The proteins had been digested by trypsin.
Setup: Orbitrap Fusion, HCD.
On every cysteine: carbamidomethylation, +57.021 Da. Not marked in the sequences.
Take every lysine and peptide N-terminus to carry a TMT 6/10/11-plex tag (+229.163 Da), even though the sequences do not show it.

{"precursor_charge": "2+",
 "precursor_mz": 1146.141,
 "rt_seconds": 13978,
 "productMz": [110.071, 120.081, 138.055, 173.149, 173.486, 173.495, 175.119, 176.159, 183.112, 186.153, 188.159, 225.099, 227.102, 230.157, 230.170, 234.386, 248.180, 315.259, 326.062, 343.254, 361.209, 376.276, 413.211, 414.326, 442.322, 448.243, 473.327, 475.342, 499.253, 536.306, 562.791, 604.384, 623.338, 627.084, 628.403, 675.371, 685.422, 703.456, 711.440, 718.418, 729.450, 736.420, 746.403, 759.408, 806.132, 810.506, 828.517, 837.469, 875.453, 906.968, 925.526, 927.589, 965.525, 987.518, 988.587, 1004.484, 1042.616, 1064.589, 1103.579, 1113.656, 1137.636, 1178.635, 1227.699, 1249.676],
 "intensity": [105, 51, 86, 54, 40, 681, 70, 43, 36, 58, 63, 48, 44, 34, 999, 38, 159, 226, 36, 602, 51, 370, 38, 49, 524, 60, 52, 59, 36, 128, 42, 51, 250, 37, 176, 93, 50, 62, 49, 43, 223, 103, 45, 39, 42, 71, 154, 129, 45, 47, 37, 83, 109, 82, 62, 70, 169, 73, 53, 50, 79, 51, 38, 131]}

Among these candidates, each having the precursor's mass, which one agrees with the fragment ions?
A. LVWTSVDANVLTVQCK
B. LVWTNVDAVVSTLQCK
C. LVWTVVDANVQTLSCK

Choice C (LVWTVVDANVQTLSCK).

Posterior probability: 0.99
Interpreted peaks: 230.170 [intact tag]; 315.259 [a1]; 343.254 [b1]; 376.276 [y1]; 413.211 [internal ANVQ]; 414.326 [a2]; 442.322 [b2]; 536.306 [y2]; 623.338 [y3]; 628.403 [b3]; 711.440 [b4-H2O]; 718.418 [y4-H2O]; 729.450 [b4]; 736.420 [y4]; 810.506 [b5-H2O]; 828.517 [b5]; 837.469 [y5]; 927.589 [b6]; 965.525 [y6]; 1042.616 [b7]; 1064.589 [y7]; 1113.656 [b8]; 1137.636 [parent-NH3²⁺]; 1178.635 [y8]; 1227.699 [b9]; 1249.676 [y9]